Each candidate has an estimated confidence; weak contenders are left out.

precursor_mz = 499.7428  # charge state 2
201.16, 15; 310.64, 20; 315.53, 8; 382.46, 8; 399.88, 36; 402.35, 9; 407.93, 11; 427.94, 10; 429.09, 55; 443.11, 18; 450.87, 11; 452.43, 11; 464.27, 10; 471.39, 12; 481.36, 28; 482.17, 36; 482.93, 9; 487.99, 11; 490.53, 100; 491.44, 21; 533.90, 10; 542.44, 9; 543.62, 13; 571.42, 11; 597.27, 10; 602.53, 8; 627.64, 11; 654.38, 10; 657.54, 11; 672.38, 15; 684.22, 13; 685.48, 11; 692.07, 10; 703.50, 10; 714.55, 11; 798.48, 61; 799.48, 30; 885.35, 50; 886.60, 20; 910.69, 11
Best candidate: ISNSSAEYK
Probability correct: 98%
Theoretical neutral mass: 997.4716 Da | Mass error: -0.6 ppm | Cleavages seen: 4 of 8 | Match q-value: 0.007
Interpreted peaks: 490.53 (precursor-H2O++); 798.48 (y7); 885.35 (y8); 399.88 (y7++); 799.48 (y7 isotope); 201.16 (b2); 672.38 (b7-NH3); 684.22 (y6); 471.39 (b5-H2O); 597.27 (y5); 402.35 (b4)

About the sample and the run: The study covers Bathymodiolus thermophilus and Bathymodiolus azoricus. Conditions of this sample: material: gill tissue. The proteins had been digested by trypsin. Low-resolution MS/MS; allow 0.5 m/z on fragment masses.